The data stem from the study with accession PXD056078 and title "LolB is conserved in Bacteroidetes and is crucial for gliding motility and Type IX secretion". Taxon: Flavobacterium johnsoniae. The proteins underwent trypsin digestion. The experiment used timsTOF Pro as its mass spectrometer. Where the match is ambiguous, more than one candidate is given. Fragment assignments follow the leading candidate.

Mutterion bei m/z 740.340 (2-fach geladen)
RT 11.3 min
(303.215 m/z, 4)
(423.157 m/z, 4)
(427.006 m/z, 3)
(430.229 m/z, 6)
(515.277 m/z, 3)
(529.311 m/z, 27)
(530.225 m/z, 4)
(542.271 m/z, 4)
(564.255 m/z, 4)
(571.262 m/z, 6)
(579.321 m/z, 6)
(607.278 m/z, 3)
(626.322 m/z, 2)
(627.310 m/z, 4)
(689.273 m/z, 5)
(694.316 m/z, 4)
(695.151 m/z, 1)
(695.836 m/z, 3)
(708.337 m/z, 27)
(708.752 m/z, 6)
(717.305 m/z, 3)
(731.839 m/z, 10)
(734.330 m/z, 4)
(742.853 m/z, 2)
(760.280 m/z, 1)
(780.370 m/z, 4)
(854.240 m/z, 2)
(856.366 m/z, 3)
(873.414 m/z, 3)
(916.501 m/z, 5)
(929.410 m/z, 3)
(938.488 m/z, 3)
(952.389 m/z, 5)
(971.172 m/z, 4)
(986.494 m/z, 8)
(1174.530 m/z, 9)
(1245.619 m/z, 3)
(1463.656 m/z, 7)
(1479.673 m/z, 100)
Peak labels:
303.215  y2+ +RK
529.311  y4+ +PE
873.414  y7+ +DND
986.494  y8+ +L
1245.619  y11+ +STA
423.157  b4+
607.278  b6+ +AL
626.322  y5-H2O+
627.310  y5-NH3+
1479.673  parent+
Proposed peptide: M[Oxidation]SSTALDNDPERK (prob. 99%)
Modified residues: oxidation on M1 | Molecular formula: C58H98N18O25S | Theoretical neutral mass: 1478.6671 Da | Matched intensity: 51% | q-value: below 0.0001 | Protein's organism: Flavobacterium johnsoniae | Neutral mass: 1478.665 Da